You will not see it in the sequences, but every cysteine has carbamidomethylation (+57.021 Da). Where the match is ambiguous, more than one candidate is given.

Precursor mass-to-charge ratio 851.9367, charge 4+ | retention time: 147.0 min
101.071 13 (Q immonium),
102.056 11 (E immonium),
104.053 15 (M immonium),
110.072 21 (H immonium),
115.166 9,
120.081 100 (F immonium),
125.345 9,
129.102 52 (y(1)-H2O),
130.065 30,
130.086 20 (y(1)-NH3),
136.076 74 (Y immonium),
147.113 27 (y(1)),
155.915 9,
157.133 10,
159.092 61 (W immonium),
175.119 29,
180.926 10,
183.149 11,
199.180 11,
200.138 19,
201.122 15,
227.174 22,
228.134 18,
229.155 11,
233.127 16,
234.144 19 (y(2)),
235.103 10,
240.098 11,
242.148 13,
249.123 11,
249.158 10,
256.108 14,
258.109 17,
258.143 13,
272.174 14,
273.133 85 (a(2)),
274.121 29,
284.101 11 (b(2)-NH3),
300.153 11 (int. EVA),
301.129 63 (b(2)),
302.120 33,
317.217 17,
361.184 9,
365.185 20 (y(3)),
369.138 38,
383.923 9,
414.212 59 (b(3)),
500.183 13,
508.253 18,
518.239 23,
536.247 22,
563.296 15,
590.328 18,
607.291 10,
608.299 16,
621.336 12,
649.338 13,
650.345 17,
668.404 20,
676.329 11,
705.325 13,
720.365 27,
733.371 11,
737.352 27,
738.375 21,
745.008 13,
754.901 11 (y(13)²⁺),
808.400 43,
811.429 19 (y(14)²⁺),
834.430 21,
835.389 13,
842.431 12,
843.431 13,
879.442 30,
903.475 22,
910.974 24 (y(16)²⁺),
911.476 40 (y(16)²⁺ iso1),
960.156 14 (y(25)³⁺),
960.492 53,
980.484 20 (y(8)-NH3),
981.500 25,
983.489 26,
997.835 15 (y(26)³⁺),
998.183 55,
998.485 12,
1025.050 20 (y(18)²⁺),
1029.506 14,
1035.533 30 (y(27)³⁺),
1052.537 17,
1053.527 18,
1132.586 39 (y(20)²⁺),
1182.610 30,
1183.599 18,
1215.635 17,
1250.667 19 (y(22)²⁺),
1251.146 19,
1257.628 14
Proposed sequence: NWLLFACHVTNEVAQLIQGGRLINYEMSK
Probability correct: 90%
Chemical formula: C152H238N42O43S2
Monoisotopic mass: 3403.7169 Da
Error: +0.2 ppm
Source protein: Mitochondrial pyruvate carrier 1 (Mpc1, P63030)
Organism: Mus musculus
Measured neutral mass: 3403.718 Da
Residues whose order the peaks leave open: N1-W2, F5-C7, H8-V9, T10-N11, E12-V13, A14-Q15, I17-E26

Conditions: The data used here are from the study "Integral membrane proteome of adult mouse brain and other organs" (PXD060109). organism=Mus musculus. Recorded for this sample: genotype: wild type; material: kidney; extract: integral membrane fraction (carbonate-extracted); time: adult. The digest was prepared with trypsin.